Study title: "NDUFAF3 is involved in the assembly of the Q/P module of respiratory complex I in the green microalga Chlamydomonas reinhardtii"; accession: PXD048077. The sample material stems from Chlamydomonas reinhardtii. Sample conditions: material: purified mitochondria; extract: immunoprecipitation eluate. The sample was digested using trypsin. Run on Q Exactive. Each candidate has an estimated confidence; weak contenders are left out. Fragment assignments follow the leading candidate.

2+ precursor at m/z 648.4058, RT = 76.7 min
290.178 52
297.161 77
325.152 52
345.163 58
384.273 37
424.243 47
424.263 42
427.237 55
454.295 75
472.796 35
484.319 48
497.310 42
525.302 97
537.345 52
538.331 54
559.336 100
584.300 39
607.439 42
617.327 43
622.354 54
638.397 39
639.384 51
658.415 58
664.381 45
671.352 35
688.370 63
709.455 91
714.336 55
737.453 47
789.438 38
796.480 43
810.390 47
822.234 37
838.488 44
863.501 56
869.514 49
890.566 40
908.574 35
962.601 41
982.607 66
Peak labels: y6 559.336; b5 525.302; y10 982.607; y7 658.415; precursor-H2O^2 639.384; b7 737.453; a5 497.310; b6 638.397
Best hit: LVTNPLVLGVSAL
Reliability: unlikely
Precursor neutral mass: 1294.797 Da